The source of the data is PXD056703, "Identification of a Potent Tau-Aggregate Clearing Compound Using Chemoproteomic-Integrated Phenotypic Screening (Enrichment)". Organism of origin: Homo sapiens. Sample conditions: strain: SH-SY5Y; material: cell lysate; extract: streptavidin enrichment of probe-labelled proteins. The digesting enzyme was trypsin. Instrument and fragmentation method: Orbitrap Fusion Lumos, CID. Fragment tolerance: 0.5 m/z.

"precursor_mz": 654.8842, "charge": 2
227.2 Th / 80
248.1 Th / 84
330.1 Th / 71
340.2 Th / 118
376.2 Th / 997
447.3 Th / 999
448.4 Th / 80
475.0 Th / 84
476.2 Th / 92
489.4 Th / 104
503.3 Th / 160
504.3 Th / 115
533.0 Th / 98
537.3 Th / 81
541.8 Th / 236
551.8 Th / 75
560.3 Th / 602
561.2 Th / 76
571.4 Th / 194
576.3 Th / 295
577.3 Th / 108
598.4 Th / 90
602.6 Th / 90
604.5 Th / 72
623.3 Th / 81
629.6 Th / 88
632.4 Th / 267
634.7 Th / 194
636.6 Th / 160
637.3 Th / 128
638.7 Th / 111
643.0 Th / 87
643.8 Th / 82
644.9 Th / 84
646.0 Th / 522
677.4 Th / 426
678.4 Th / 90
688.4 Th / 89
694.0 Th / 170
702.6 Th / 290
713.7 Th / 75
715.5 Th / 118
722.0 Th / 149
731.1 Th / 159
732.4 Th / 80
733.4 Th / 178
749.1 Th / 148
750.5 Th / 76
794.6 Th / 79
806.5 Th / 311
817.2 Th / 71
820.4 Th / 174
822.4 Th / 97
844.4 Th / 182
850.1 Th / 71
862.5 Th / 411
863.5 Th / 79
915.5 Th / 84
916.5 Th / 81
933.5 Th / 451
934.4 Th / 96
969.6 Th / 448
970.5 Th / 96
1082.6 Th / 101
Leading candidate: LLIYETEAK[TMT6plex] (0.99)
Theoretical neutral mass: 1307.7540 Da
Mass error: -0.1 ppm
Explained intensity: 60%
Bond coverage: 8 of 8
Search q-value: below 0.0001
Protein: RNA-binding protein 25 (RBM25, P49756)
Species: Homo sapiens
Neutral mass: 1307.754 Da
Peak labels:
227.2 Th / 80 b2
248.1 Th / 84 ?
330.1 Th / 71 y4-H2O++
340.2 Th / 118 b3
376.2 Th / 997 y1
447.3 Th / 999 y2
448.4 Th / 80 y2 isotope
475.0 Th / 84 ?
476.2 Th / 92 ?
489.4 Th / 104 ?
503.3 Th / 160 b4
504.3 Th / 115 ?
533.0 Th / 98 ?
537.3 Th / 81 ?
541.8 Th / 236 y7++
551.8 Th / 75 ?
560.3 Th / 602 ?
561.2 Th / 76 ?
571.4 Th / 194 ?
576.3 Th / 295 y3
577.3 Th / 108 y3 isotope
598.4 Th / 90 y8++
602.6 Th / 90 ?
604.5 Th / 72 a5
623.3 Th / 81 ?
629.6 Th / 88 ?
632.4 Th / 267 b5
634.7 Th / 194 ?
636.6 Th / 160 ?
637.3 Th / 128 ?
638.7 Th / 111 ?
643.0 Th / 87 ?
643.8 Th / 82 ?
644.9 Th / 84 ?
646.0 Th / 522 precursor-H2O++
677.4 Th / 426 y4
678.4 Th / 90 y4 isotope
688.4 Th / 89 ?
694.0 Th / 170 ?
702.6 Th / 290 ?
713.7 Th / 75 ?
715.5 Th / 118 ?
722.0 Th / 149 ?
731.1 Th / 159 ?
732.4 Th / 80 ?
733.4 Th / 178 b6
749.1 Th / 148 ?
750.5 Th / 76 ?
794.6 Th / 79 ?
806.5 Th / 311 y5
817.2 Th / 71 ?
820.4 Th / 174 ?
822.4 Th / 97 ?
844.4 Th / 182 b7-H2O
850.1 Th / 71 ?
862.5 Th / 411 b7
863.5 Th / 79 b7 isotope
915.5 Th / 84 b8-H2O
916.5 Th / 81 ?
933.5 Th / 451 b8
934.4 Th / 96 b8 isotope
969.6 Th / 448 y6
970.5 Th / 96 y6 isotope
1082.6 Th / 101 y7